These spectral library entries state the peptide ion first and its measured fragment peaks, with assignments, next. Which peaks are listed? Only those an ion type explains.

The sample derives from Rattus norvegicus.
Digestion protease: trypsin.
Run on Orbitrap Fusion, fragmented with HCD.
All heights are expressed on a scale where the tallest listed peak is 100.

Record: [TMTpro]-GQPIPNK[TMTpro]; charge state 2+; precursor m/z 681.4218
183.149: 4 (int. PI-CO)
211.144: 2 (int. PI)
212.103: 2 (int. PN)
305.214: 14 (whole tag)
334.241: 2 (a1)
339.203: 1 (int. QPI)
362.236: 24 (b1)
451.320: 21 (y1)
462.299: 17 (a2)
490.294: 62 (b2)
548.336: 2 (y2-NH3)
559.352: 2 (a3)
565.363: 6 (y2)
587.347: 11 (b3)
644.404: 2 (y3-H2O)
645.388: 3 (y3-NH3)
662.415: 100 (y3)
672.436: 23 (a4)
672.909: 2 (parent-NH3^2)
683.404: 1 (b4-NH3)
700.431: 39 (b4)
775.499: 4 (y4)
872.552: 13 (y5)
911.526: 2 (b6)
983.587: 1 (y6-NH3)
How sure: good, 90%
Alternative assignments: [TMTpro]-GQPLPNK[TMTpro], speculative, 10%

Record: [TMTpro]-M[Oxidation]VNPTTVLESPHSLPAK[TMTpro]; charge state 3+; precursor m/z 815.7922
207.124: 9 (int. PH-CO)
225.098: 5 (int. HS)
235.119: 27 (int. PH)
243.134: 3 (int. LE)
304.140: 8 (int. SPH-H2O)
305.214: 12 (whole tag)
322.151: 8 (int. SPH)
433.309: 8 (y1-H2O)
451.319: 33 (y1)
452.250: 11 (b1)
478.795: 4 (y6^2)
487.319: 5 (b2-CH4SO)
522.357: 7 (y2)
551.318: 5 (b2)
601.362: 19 (b3-CH4SO)
619.409: 100 (y3)
665.360: 27 (b3)
732.493: 16 (y4)
799.461: 3 (b5-CH4SO)
813.925: 3 (b12^2)
819.525: 16 (y5)
848.436: 4 (b13-H2O^2)
848.939: 4 (b13-H2O^2 iso1)
863.460: 4 (b5)
882.498: 5 (y14-NH3^2)
900.509: 4 (b6-CH4SO)
946.497: 6 (b6-H2O)
956.582: 5 (y6)
964.507: 6 (b6)
999.578: 4 (b7-CH4SO)
1053.637: 9 (y7)
1063.575: 3 (b7)
1241.703: 4 (b9-CH4SO)
How sure: firm, 99%

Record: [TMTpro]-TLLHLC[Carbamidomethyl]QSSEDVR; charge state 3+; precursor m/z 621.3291
158.092: 6 (y1-NH3)
175.119: 35 (y1)
223.155: 9 (int. LH-CO)
251.150: 12 (int. LH)
257.161: 6 (y2-NH3)
274.187: 100 (y2)
289.096: 5 (int. C[Carbamidomethyl]Q)
305.214: 14 (whole tag)
385.248: 32 (b4^2)
389.214: 4 (y3)
406.262: 19 (b1)
441.790: 5 (b5^2)
491.351: 5 (a2)
501.335: 4 (b2-H2O)
519.346: 41 (b2)
521.804: 4 (b6^2)
585.834: 4 (b7^2)
604.435: 8 (a3)
605.288: 4 (y5)
632.430: 80 (b3)
692.319: 10 (y6)
769.489: 9 (b4)
803.353: 4 (y7-NH3)
820.378: 8 (y7)
963.383: 4 (y8-NH3)
980.409: 24 (y8)
1093.493: 20 (y9)
1230.552: 7 (y10)
How sure: firm, 99%

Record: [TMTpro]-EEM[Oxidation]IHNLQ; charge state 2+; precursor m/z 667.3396
147.076: 27 (y1)
260.160: 13 (y2)
305.214: 12 (whole tag)
365.193: 17 (int. IHN)
434.257: 24 (b1)
480.742: 48 (b5^2)
494.235: 19 (y4-NH3)
511.262: 22 (y4)
535.305: 13 (a2)
537.764: 45 (b6^2)
563.299: 57 (b2)
594.306: 8 (b7^2)
635.341: 6 (parent-CH4SO^2)
646.336: 82 (b3-CH4SO)
710.334: 85 (b3)
759.420: 100 (b4-CH4SO)
795.423: 22 (a4)
823.418: 62 (b4)
896.478: 6 (b5-CH4SO)
How sure: firm, 99%

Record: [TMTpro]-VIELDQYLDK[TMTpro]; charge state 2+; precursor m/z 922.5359
136.076: 12 (Imm-Y)
305.214: 77 (whole tag)
357.177: 6 (int. LDQ)
376.288: 36 (a1)
404.283: 65 (b1)
451.320: 100 (y1)
517.366: 29 (b2)
566.347: 24 (y2)
646.408: 35 (b3)
679.430: 24 (y3)
759.493: 10 (b4)
842.495: 12 (y4)
874.519: 29 (b5)
953.527: 6 (y5-NH3)
970.554: 11 (y5)
1002.577: 19 (b6)
1085.579: 6 (y6)
1137.648: 5 (a7)
1165.642: 12 (b7)
1393.754: 8 (b9)
How sure: firm, 99%